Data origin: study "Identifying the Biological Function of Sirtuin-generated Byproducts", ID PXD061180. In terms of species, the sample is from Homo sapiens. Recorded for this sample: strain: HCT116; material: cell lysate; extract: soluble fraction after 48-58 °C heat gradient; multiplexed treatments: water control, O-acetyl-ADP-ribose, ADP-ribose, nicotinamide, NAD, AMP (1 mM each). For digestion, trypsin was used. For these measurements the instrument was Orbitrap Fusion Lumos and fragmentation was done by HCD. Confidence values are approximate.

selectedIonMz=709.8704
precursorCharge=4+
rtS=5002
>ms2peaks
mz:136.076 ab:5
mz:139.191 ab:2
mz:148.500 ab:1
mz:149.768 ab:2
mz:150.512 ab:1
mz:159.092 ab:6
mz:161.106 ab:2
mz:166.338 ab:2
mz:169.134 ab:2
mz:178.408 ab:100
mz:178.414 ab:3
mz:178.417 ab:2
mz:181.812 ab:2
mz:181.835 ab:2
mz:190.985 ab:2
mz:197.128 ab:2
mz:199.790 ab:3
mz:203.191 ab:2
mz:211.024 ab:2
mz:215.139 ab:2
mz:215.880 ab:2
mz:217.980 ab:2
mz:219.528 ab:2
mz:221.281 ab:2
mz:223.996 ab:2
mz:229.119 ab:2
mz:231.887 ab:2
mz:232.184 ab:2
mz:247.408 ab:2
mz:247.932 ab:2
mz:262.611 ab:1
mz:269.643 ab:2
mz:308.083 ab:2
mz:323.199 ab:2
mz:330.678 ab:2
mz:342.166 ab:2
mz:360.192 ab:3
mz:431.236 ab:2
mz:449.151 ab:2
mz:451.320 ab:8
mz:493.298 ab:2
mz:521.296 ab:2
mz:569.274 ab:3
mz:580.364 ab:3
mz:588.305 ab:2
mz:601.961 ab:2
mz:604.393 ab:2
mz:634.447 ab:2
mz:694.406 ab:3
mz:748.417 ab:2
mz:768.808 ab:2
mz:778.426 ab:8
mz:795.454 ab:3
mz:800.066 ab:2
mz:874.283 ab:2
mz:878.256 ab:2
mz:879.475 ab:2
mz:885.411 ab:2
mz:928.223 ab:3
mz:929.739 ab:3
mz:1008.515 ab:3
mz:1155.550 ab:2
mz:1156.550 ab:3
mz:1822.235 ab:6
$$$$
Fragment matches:
imm(Y): 136.076
imm(W): 159.092
y1+: 451.320
y2+: 580.364
y3+: 694.406
y10++: 748.417
b5+: 778.426
y4+: 795.454
b6+: 879.475
b7+: 1008.515
b8+: 1155.550
b8+ iso1: 1156.550
ID: [TMTpro]-SVTADTEM[Oxidation]WPVYVELTNEK[TMTpro] (0.99)
Mods: a TMTpro tag on the N-terminus, oxidation on M8 and a TMTpro tag on K19
Formula: C114[13C]14H200N24[15N]4O41S
Error: +1.0 ppm
Share of listed intensity explained: 20%
Bonds covered: 9 of 18
Source protein: Pyridine nucleotide-disulfide oxidoreductase domain-containing protein 1 (PYROXD1, Q8WU10)
Position in protein: 288-306
Organism: Homo sapiens
Observed mass: 2835.452 Da
Order not shown by the fragments: S1-D5, P10-L15